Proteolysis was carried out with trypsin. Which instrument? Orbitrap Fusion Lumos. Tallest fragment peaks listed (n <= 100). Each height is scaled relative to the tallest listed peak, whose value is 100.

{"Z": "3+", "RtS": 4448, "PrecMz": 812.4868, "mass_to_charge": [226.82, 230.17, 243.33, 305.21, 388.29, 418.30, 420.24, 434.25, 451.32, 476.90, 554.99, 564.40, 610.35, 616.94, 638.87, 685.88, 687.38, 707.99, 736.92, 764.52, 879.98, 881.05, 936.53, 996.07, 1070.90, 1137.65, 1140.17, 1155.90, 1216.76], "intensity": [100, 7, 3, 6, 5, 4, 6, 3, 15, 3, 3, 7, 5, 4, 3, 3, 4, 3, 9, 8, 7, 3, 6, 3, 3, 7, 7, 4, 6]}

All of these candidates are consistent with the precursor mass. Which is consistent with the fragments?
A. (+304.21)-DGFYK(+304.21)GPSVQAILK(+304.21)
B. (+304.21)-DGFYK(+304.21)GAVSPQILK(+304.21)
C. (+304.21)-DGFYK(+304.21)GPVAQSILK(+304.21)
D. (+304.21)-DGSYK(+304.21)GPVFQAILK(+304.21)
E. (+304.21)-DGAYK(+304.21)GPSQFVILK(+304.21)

C, that is, (+304.21)-DGFYK(+304.21)GPVAQSILK(+304.21). b and y ions that find a matching peak: 9 for A, 8 for B, 11 for C, 5 for D and 5 for E.

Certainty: 99%
Labelled peaks: {"y1": 451.32, "y2": 564.40, "y4": 764.52, "y9": 1216.76, "b1": 420.24, "b5++": 610.35, "b6++": 638.87, "b7++": 687.38, "b8++": 736.92, "b11++": 879.98, "b12++": 936.53, "intact tag": 305.21}